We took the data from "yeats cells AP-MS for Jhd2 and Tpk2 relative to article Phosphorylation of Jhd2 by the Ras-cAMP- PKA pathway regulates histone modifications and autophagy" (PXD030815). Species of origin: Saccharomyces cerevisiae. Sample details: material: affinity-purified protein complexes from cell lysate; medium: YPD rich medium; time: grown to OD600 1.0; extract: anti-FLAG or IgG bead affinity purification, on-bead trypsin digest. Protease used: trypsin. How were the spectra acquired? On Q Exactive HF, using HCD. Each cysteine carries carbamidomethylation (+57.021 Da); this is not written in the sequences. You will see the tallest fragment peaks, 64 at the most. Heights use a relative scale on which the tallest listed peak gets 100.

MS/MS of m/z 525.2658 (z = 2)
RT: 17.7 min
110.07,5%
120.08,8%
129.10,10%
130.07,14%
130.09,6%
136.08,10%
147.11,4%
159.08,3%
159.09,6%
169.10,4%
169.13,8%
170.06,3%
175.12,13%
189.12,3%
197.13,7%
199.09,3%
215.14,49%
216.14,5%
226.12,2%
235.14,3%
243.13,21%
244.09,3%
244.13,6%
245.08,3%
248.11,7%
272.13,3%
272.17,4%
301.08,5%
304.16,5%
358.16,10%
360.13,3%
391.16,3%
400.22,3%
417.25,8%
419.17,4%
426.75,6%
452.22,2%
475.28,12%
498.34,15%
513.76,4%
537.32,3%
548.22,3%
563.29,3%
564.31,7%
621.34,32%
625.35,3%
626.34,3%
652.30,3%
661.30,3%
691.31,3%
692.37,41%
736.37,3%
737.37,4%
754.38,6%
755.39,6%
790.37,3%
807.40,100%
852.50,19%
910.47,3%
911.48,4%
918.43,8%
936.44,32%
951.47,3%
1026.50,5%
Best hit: LEDAGFIER
P(correct): 0.99
Mods: none | Formula: C46H72N12O16 | Precursor error: -1.8 ppm | Intensity explained: 59% | Bond coverage: 8 of 8 | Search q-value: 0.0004 | Observed mass: 1048.517 Da | Termini: one end was not made by the enzyme
Annotation:
110.07,5% "unknown"
120.08,8% "imm(F)"
129.10,10% "unknown"
130.07,14% "unknown"
130.09,6% "unknown"
136.08,10% "unknown"
147.11,4% "unknown"
159.08,3% "unknown"
159.09,6% "unknown"
169.10,4% "unknown"
169.13,8% "unknown"
170.06,3% "unknown"
175.12,13% "y1"
189.12,3% "unknown"
197.13,7% "unknown"
199.09,3% "unknown"
215.14,49% "a2"
216.14,5% "unknown"
226.12,2% "unknown"
235.14,3% "unknown"
243.13,21% "b2"
244.09,3% "internal DAG"
244.13,6% "unknown"
245.08,3% "internal ED"
248.11,7% "unknown"
272.13,3% "unknown"
272.17,4% "unknown"
301.08,5% "unknown"
304.16,5% "y2"
358.16,10% "b3"
360.13,3% "unknown"
391.16,3% "internal DAGF"
400.22,3% "y3-17"
417.25,8% "y3"
419.17,4% "unknown"
426.75,6% "unknown"
452.22,2% "unknown"
475.28,12% "unknown"
498.34,15% "unknown"
513.76,4% "unknown"
537.32,3% "unknown"
548.22,3% "unknown"
563.29,3% "unknown"
564.31,7% "y4"
621.34,32% "y5"
625.35,3% "unknown"
626.34,3% "unknown"
652.30,3% "unknown"
661.30,3% "unknown"
691.31,3% "unknown"
692.37,41% "y6"
736.37,3% "unknown"
737.37,4% "unknown"
754.38,6% "unknown"
755.39,6% "unknown"
790.37,3% "y7-17"
807.40,100% "y7"
852.50,19% "unknown"
910.47,3% "unknown"
911.48,4% "unknown"
918.43,8% "y8-18"
936.44,32% "y8"
951.47,3% "unknown"
1026.50,5% "unknown"